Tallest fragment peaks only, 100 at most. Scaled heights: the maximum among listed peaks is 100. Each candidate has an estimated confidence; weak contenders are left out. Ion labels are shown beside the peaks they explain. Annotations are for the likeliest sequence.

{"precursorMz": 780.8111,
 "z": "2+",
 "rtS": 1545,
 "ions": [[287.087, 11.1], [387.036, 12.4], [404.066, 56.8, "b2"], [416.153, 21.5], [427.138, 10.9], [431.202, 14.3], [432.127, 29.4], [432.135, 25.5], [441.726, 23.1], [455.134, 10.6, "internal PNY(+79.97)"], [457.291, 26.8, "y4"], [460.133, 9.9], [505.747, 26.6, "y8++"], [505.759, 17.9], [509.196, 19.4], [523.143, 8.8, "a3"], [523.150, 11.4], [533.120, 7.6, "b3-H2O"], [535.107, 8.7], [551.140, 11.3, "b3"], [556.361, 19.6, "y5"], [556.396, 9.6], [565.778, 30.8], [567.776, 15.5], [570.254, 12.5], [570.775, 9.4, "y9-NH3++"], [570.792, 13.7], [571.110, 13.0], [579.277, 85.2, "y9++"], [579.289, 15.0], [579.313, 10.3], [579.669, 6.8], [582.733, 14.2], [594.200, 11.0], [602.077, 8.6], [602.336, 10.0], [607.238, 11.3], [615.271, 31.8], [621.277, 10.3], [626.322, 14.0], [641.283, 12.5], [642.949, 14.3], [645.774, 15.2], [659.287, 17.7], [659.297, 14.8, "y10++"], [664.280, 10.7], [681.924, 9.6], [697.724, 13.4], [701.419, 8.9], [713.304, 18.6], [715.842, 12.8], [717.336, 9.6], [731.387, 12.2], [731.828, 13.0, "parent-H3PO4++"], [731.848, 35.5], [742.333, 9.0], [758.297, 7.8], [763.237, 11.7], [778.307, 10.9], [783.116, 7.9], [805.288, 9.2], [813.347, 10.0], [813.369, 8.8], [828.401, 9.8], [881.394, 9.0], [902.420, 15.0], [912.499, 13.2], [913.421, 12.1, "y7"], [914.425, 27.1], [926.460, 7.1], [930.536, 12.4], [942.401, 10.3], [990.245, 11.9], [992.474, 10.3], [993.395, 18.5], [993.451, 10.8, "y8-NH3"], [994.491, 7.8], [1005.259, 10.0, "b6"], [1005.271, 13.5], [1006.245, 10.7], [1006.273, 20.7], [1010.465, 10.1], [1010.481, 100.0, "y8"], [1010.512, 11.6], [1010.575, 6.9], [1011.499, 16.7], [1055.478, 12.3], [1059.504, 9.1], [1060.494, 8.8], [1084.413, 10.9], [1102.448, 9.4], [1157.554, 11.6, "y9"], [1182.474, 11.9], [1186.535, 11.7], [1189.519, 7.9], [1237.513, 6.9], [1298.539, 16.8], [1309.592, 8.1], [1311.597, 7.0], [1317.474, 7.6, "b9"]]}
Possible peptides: {"Y(+79.97)C(+57.02)FPNY(+79.97)VGRPK": "near certain"}
Theoretical neutral mass: 1559.6034 Da
Intensity explained: 29%
Cleavages seen: 7 of 10

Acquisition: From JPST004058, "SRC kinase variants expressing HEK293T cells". Sample from Homo sapiens. enzyme=trypsin.